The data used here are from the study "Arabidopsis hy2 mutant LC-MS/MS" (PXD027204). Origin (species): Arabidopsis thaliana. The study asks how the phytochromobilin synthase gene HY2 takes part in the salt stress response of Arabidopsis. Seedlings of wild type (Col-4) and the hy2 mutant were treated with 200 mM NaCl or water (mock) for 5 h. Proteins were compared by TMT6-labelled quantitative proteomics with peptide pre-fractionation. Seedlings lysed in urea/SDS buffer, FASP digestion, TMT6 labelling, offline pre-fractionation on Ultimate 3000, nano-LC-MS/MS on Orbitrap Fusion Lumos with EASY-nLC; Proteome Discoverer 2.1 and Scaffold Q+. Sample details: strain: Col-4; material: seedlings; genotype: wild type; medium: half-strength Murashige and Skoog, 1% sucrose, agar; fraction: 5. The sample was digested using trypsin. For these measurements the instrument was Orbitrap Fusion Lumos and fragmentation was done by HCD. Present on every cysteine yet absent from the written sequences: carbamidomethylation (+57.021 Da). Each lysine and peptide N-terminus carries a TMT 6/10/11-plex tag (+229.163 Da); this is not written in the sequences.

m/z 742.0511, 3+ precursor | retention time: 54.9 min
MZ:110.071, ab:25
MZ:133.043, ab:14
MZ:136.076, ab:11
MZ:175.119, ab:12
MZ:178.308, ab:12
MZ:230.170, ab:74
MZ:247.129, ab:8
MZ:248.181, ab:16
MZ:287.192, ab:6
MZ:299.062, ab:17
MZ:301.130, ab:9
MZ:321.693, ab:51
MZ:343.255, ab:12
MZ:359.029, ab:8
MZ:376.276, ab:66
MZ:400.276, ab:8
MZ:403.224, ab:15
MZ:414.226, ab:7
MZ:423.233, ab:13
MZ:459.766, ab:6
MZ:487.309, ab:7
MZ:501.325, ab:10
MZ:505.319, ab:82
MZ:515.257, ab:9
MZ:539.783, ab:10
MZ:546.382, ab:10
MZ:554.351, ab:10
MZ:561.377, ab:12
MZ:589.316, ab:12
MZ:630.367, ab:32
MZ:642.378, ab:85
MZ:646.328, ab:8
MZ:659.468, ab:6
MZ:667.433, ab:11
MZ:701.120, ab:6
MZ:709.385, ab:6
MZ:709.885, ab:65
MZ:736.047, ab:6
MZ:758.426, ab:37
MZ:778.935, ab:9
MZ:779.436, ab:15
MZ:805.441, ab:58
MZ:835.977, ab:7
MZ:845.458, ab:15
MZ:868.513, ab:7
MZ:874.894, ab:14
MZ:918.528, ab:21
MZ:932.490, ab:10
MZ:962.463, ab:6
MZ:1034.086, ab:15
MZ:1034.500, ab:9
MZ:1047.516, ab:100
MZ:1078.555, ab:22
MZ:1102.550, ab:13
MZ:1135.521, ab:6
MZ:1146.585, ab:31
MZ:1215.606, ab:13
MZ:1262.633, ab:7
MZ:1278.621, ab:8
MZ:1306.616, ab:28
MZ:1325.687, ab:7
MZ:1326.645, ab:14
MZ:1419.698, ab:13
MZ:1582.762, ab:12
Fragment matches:
- 376.276: y1
- 505.319: y2
- 642.378: y3
- 321.693: y3^2+
- 805.441: y4
- 403.224: y4^2+
- 918.528: y5
- 459.766: y5^2+
- 1078.555: y6
- 539.783: y6^2+
- 589.316: y7^2+
- 343.255: b1
- 400.276: b2
- 501.325: b3
- 630.367: b4
- 758.426: b5
- 845.458: b6
- 932.490: b7
- 1047.516: b8
- 1146.585: b9
- 1306.616: b10
- 1419.698: b11
- 1582.762: b12
- 487.309: y2-H2O
- 1278.621: a10
- 736.047: parent-H2O^3+
- 301.130: int(YH)
- 110.071: immonium H
- 133.043: immonium C(cam)
- 136.076: immonium Y
- 230.170: tag ion
Plausible peptides:
#1 LGTEQSSDVCLYHEK | secure
Mods: only the fixed ones
Formula: C90[13C]8H156N22[15N]2O32S
Monoisotopic mass: 2223.1247 Da
Bonds covered: 14 of 14
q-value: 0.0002
Neutral mass: 2223.131 Da